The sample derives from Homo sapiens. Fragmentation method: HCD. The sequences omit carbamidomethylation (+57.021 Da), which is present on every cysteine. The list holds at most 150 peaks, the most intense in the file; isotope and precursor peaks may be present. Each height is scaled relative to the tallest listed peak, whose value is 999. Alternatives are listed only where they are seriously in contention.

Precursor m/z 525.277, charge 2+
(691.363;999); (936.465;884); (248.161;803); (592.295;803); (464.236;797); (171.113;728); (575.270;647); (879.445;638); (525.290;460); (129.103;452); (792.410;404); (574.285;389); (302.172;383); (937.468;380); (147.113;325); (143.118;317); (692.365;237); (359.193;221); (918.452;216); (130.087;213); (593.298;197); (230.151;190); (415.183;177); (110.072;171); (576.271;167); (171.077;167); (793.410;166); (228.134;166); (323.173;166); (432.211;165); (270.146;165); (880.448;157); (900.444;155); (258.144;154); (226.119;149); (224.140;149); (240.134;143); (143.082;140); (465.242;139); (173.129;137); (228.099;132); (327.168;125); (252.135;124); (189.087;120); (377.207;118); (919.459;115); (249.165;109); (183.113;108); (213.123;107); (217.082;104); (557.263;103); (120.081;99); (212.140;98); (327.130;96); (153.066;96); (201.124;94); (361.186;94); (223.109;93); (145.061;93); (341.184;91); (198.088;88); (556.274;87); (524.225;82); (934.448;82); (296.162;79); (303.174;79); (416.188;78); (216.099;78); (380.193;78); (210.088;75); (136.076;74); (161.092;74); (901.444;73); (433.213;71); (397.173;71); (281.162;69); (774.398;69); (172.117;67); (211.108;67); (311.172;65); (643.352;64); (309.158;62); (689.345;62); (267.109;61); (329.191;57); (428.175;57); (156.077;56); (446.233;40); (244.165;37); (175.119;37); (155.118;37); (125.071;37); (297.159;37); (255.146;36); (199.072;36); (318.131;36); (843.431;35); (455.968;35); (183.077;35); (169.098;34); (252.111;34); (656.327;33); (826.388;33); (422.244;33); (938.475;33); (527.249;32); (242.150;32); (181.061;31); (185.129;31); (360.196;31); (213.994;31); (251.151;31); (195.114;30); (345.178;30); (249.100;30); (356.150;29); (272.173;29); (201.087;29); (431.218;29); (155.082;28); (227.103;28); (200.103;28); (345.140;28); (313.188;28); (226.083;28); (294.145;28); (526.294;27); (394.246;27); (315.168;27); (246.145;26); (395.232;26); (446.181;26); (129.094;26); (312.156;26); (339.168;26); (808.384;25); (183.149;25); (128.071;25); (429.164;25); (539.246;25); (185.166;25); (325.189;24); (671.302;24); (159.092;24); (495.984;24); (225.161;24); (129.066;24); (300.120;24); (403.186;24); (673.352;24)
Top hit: LGSTVQSETK
Posterior probability: 99%
Mods: none
Elemental formula: C43H76N12O18
Intensity explained: 67%
Backbone bonds with an ion: 9 of 9
Precursor neutral mass: 1048.539 Da
Peak identities:
y1	147.113
y2	248.161
y3	377.207
y4	464.236
y5	592.295
y6	691.363
y7	792.410
y8	879.445
y9	936.465
b2	171.113
b3	258.144
b4	359.193
b7	673.352
y1-H2O	129.103
y1-NH3	130.087
y5-H2O	574.285
y5-NH3	575.270
y7-H2O	774.398
y8-H2O^2	431.218
y9-H2O	918.452
b3-H2O	240.134
b4-H2O	341.184
b7-NH3	656.327
a2	143.118
a3	230.151
int GS	145.061
int ST-CO	161.092
int ST-H2O	171.077
int TV-CO	173.129
int TV-H2O	183.113
int ST	189.087
int QS-H2O	198.088
int SE-H2O	199.072
int TV	201.124
int QS	216.099
int SE	217.082
int VQ	228.134
int VQS-H2O	297.159
int SET-H2O	300.120
int VQS	315.168
int SET	318.131
int QSE-H2O	327.130
int QSE	345.140
int GSTV	345.178
b2 M+1	172.117
y2 M+1	249.165
b4 M+1	360.196
y4 M+1	465.242
y5-NH3 M+1	576.271
y5 M+1	593.298
y6 M+1	692.365
y7 M+1	793.410
y8 M+1	880.448
y9-H2O M+1	919.459
y9 M+1	937.468
y9 M+2	938.475